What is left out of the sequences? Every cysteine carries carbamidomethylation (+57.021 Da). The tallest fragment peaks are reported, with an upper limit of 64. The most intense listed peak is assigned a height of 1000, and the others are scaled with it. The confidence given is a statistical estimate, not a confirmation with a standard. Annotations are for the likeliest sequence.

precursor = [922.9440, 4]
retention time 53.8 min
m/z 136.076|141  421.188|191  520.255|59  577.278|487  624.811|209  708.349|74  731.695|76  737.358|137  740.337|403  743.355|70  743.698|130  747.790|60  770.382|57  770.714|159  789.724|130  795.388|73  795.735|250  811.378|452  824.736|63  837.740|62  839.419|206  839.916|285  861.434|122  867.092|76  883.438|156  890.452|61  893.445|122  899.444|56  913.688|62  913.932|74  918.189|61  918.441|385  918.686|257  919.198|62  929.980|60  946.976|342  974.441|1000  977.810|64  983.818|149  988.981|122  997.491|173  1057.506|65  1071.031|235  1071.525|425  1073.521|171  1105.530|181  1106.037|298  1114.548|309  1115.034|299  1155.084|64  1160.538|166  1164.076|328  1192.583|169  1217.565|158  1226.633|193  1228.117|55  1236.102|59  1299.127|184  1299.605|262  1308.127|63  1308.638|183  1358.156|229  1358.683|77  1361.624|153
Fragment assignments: 421.188: y3 +MDR; 520.255: y4 +V; 577.278: y5 +G; 740.337: y6 +Y; 811.378: y7 +A; 974.441: y8 +Y; 1073.521: y9 +V; 1160.538: y10 +S; 1217.565: y11 +G; 1361.624: y13 +GS; 839.419: b15++; 946.976: b18++ +SGA; 997.491: b19++ +T; 1071.031: b20++ +F; 1114.548: b21++ +S; 743.355: b21+++; 1164.076: b22++ +V; 1192.583: b23++ +G; 795.388: b23+++; 1236.102: b24++ +S; 1308.127: b26++ +GS; 988.981: b19-NH3++; 1105.530: b21-H2O++; 1106.037: b21-NH3++; 1155.084: b22-H2O++; 1299.127: b26-H2O++; 1299.605: b26-NH3++; 918.189: parent-H2O++++; 918.441: parent-NH3++++; 136.076: Y immonium; 839.916: b15++ isotope; 918.686: parent-NH3++++ isotope; 1071.525: b20++ isotope; 1308.638: b26++ isotope
Best candidate: RGPGLYYVDSEGNRISGATFSVGSGSVYAYGVMDR as its M+1 isotope, probability 90%
Modifications: none | Calculated monoisotopic mass: 3686.7424 Da | Bonds covered: 16 of 34

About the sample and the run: This one is from Homo sapiens. The peptides come from proteins digested with trypsin. Ions fragmented via HCD.